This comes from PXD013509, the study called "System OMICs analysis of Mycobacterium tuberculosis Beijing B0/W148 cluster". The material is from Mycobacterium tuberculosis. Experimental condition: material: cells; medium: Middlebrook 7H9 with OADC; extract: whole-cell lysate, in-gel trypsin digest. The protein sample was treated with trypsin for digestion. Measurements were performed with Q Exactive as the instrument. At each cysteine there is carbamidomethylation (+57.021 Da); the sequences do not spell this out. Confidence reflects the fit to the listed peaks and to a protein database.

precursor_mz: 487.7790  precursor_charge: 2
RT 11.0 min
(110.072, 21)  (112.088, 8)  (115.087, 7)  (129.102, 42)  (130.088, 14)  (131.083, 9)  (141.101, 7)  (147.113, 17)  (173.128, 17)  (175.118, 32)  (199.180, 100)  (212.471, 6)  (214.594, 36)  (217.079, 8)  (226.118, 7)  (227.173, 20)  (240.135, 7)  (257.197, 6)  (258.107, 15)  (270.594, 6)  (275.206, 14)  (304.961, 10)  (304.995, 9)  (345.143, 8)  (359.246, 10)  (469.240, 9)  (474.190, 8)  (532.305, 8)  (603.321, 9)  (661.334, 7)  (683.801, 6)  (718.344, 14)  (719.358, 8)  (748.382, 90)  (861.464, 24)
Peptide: IISEQEKK
Reliability: near certain, 99%
Molecular formula: C42H75N11O15 | Mass error: -1.0 ppm | Intensity explained: 58% | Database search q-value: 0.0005 | Order not shown by the fragments: S3-E4, Q5-E6
Fragment annotation: {"147.113": "y1", "275.206": "y2", "532.305": "y4", "748.382": "y6", "861.464": "y7", "227.173": "b2", "129.102": "y1-H2O", "130.088": "y1-NH3", "257.197": "y2-H2O", "199.180": "a2", "217.079": "internal SE", "258.107": "internal EQ"}